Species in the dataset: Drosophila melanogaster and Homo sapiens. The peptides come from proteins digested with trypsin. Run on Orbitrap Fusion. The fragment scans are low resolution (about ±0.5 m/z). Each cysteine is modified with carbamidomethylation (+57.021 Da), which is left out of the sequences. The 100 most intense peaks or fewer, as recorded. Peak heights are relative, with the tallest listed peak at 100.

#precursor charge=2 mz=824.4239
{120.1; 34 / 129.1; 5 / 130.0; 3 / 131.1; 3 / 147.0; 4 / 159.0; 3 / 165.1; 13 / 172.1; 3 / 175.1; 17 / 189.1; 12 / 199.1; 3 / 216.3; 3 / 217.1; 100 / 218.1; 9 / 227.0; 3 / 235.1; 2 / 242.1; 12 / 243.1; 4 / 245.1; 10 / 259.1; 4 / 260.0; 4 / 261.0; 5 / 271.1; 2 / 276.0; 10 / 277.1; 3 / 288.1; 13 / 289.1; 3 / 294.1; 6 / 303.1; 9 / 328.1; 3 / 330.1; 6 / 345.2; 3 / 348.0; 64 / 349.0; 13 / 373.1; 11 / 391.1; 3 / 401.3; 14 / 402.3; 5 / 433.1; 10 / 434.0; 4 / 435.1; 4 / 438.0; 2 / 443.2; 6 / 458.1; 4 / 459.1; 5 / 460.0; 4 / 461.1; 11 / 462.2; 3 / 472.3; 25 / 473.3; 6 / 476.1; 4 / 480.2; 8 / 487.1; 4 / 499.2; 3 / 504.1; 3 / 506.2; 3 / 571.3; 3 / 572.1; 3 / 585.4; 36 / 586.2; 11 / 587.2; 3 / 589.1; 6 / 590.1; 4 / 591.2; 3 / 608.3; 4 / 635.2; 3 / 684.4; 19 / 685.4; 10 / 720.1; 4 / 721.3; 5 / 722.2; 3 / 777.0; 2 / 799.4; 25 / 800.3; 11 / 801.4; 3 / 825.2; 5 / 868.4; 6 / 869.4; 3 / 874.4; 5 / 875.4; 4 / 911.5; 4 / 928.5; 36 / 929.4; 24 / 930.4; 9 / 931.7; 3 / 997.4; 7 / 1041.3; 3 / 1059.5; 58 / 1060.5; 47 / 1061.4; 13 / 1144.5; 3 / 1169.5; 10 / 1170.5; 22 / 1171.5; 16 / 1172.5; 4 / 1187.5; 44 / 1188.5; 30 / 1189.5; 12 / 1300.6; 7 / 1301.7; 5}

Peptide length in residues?
14 residues in total.

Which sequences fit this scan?
SEMIQMEDVLALIR
Assignment confidence: 0.99

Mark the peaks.
y1 at 175.1, a2 at 189.1, b2-H2O at 199.1, b2 at 217.1, y2-NH3 at 271.1, y2 at 288.1, b3-H2O at 330.1, b3 at 348.0, y3 at 401.3, y3 isotope at 402.3, a4 at 433.1, b4-H2O at 443.2, b4 at 461.1, b4 isotope at 462.2, y4 at 472.3, y4 isotope at 473.3, b5-H2O at 571.3, y5 at 585.4, y5 isotope at 586.2, b5 at 589.1, y6 at 684.4, y6 isotope at 685.4, b6 at 720.1, y7 at 799.4, y7 isotope at 800.3, y8-NH3 at 911.5, y8 at 928.5, y8 isotope at 929.4, y9 at 1059.5, y9 isotope at 1060.5, y10-H2O at 1169.5, y10-NH3 at 1170.5, y10-NH3 isotope at 1171.5, y10 at 1187.5, y10 isotope at 1188.5, y11 at 1300.6, y11 isotope at 1301.7